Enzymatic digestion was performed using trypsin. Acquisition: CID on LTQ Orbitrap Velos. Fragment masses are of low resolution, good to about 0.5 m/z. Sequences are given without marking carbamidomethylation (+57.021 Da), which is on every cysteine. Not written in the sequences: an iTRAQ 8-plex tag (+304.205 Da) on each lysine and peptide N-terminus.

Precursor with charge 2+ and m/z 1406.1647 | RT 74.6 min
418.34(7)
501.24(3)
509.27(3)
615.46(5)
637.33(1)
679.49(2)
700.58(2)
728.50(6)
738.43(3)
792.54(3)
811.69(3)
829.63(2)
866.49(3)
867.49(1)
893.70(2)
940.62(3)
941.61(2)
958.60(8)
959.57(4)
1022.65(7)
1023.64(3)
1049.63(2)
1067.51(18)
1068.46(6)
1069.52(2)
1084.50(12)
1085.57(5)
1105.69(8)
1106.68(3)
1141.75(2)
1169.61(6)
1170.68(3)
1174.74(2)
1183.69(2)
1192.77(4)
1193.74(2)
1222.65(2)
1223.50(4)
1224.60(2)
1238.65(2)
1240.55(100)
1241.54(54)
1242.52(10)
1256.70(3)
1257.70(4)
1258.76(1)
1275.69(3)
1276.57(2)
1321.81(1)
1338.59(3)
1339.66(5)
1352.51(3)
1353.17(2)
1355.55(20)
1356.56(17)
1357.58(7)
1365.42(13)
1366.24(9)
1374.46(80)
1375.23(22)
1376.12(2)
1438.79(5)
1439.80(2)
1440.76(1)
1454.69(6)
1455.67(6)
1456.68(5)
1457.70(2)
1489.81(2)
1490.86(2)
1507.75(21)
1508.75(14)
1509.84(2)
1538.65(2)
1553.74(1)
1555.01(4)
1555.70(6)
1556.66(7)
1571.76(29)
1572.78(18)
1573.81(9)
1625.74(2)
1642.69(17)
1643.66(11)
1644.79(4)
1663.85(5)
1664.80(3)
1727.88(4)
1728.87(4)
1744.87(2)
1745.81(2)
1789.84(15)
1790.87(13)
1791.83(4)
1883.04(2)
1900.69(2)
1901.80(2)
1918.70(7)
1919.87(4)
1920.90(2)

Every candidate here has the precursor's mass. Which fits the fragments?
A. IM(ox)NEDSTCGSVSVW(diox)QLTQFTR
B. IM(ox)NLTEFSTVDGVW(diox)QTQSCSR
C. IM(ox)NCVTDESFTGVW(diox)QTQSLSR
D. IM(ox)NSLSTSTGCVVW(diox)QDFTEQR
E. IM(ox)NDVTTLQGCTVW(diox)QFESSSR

B, IM(ox)NLTEFSTVDGVW(diox)QTQSCSR. Matched b and y ions stand at 4 for A, 25 for B, 4 for C, 11 for D and 8 for E.

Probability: 0.90
What each peak is: b1 (418.34) | y4 (509.27) | y5 (637.33) | b3 (679.49) | y6 (738.43) | b4 (792.54) | y7 (866.49) | y7 isotope (867.49) | b6 (1022.65) | b6 isotope (1023.64) | y8 (1084.50) | y8 isotope (1085.57) | b7 (1169.61) | b7 isotope (1170.68) | y10-H2O (1222.65) | y10-NH3 (1223.50) | y10-NH3 isotope (1224.60) | b8-H2O (1238.65) | y10 (1240.55) | y10 isotope (1241.54) | b8 (1256.70) | y11-NH3 (1338.59) | b9-H2O (1339.66) | y11 (1355.55) | y11 isotope (1356.56) | b10-H2O (1438.79) | y12 (1454.69) | y12 isotope (1455.67) | y13-NH3 (1538.65) | b11-H2O (1553.74) | y13 (1555.70) | y13 isotope (1556.66) | b11 (1571.76) | b11 isotope (1572.78) | y14 (1642.69) | y14 isotope (1643.66) | b13 (1727.88) | b13 isotope (1728.87) | y15 (1789.84) | y15 isotope (1790.87) | y16-NH3 (1901.80)